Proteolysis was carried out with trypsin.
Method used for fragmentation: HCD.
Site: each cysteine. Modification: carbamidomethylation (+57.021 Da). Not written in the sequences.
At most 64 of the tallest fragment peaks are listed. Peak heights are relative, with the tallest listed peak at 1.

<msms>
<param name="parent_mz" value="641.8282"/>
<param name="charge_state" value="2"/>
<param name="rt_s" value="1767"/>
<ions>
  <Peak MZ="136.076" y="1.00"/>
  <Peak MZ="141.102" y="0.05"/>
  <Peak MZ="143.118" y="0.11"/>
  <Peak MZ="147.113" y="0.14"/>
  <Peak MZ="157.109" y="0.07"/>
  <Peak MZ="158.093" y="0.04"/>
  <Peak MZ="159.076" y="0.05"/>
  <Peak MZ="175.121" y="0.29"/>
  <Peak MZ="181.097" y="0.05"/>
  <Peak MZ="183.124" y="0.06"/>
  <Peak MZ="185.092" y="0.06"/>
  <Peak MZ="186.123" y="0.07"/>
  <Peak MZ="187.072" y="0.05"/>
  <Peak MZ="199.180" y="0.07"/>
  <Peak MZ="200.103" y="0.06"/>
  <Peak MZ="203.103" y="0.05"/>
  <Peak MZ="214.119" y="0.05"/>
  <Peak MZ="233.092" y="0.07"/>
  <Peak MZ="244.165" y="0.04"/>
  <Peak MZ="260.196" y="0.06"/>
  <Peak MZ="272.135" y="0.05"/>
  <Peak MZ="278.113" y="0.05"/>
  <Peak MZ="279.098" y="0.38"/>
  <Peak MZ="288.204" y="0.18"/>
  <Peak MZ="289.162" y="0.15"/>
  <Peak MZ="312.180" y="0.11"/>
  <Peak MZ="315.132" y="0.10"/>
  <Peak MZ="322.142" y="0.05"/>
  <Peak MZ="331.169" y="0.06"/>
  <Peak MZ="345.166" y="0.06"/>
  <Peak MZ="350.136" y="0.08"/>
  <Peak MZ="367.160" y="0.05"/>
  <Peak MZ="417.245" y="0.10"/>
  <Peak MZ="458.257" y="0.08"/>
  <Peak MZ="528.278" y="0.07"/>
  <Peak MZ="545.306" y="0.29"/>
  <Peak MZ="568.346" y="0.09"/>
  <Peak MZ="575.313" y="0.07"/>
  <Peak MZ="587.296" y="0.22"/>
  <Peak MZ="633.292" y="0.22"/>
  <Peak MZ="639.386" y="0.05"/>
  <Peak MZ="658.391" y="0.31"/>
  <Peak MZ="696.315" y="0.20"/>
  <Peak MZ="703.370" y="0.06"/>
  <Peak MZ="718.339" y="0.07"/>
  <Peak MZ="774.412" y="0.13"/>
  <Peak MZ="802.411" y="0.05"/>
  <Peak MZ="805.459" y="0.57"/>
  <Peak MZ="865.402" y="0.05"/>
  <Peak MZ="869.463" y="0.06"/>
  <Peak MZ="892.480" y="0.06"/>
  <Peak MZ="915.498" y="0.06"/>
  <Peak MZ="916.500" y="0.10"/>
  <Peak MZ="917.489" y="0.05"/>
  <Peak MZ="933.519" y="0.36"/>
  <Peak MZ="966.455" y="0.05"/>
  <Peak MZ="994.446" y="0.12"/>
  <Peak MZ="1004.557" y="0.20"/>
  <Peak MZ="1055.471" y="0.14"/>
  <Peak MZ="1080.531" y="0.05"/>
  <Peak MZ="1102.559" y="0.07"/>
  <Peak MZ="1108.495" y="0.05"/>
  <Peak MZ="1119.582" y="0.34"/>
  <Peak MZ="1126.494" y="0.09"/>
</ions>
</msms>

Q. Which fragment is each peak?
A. 136.08 (Y immonium), 157.11 (y1-H2O), 158.09 (y1-NH3), 159.08 (internal-N(+0.98)A-CO), 175.12 (y1), 187.07 (internal-N(+0.98)A), 200.10 (internal-AQ), 279.10 (b2), 288.20 (y2), 315.13 (internal-N(+0.98)AQ), 322.14 (a3), 350.14 (b3), 417.25 (y3), 458.26 (y7-H2O^2), 528.28 (y4-NH3), 545.31 (y4), 658.39 (y5), 805.46 (y6), 916.50 (y7-NH3), 933.52 (y7), 1004.56 (y8), 1102.56 (y9-NH3), 1119.58 (y9)

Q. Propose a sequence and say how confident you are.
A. YN(+0.98)AQFIQEIR (0.99)

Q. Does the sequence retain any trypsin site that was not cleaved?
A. Missed cleavages: none.

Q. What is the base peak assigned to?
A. m/z 136.076: Y immonium, the immonium ion of tyrosine.